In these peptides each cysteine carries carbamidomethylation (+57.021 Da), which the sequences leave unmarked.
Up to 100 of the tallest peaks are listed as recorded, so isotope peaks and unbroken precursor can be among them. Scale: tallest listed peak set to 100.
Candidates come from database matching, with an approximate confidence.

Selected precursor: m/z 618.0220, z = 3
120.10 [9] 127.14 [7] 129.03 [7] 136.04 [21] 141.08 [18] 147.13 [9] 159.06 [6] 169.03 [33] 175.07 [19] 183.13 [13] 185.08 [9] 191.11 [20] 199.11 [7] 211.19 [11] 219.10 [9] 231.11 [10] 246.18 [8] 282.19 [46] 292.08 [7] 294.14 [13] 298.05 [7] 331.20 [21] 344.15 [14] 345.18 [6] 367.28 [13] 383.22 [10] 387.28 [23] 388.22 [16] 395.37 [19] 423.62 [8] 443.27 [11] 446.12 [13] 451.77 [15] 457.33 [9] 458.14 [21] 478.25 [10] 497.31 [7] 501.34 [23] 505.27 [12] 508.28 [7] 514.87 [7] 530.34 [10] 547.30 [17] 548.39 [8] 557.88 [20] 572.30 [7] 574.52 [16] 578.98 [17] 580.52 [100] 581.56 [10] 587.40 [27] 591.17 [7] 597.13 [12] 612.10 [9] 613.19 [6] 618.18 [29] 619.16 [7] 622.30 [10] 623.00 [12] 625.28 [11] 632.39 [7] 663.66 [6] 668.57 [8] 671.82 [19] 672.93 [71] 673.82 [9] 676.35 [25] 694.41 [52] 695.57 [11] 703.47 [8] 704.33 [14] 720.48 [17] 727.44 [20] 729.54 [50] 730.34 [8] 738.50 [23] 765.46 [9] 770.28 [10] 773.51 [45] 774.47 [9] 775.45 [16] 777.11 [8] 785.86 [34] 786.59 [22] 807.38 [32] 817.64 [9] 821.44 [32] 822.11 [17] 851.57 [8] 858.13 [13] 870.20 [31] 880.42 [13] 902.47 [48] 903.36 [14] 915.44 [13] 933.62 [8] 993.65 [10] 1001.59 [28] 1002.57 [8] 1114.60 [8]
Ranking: {"IPALLTEIVEGEGGKVAR": "99%"}
PTMs: none | Molecular formula: C82H142N22O26 | Mass error: -1.3 ppm | Share of listed intensity explained: 48% | Order not shown by the fragments: G11-E12, G14-V16
Identified fragments: 580.52 y17(3+), 672.93 y13(2+), 729.54 y14(2+), 902.47 y9, 282.19 b3, 773.51 y8, 785.86 y15(2+), 821.44 y16(2+), 870.20 y17(2+), 1001.59 y10, 587.40 y6, 501.34 y10(2+), 738.50 b7, 387.28 y8(2+), 557.88 y11(2+), 175.07 y1, 395.37 b4, 720.48 b7-H2O or y14-H2O(2+), 451.77 y9(2+), 903.36 y9 isotope, 367.28 a4, 183.13 a2, 211.19 b2, 622.30 y12(2+), 530.34 y5, 774.47 y8 isotope, 612.10 precursor-H2O(3+), 1002.57 y10 isotope, 246.18 y2, 851.57 b8, 777.11 y15-H2O(2+), 1114.60 y11, 508.28 b5

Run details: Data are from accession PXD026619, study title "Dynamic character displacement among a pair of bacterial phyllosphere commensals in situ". The study's record names Rhizobium sp. Leaf68 and Sphingomonas sp. Leaf257. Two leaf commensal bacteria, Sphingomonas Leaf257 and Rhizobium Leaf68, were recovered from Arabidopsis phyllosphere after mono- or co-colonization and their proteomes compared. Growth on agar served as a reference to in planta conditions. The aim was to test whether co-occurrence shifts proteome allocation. Peptides were produced with trypsin as the protease. For these measurements the instrument was Orbitrap Fusion and fragmentation was done by HCD. MS2 resolution: low (0.5 m/z tolerance).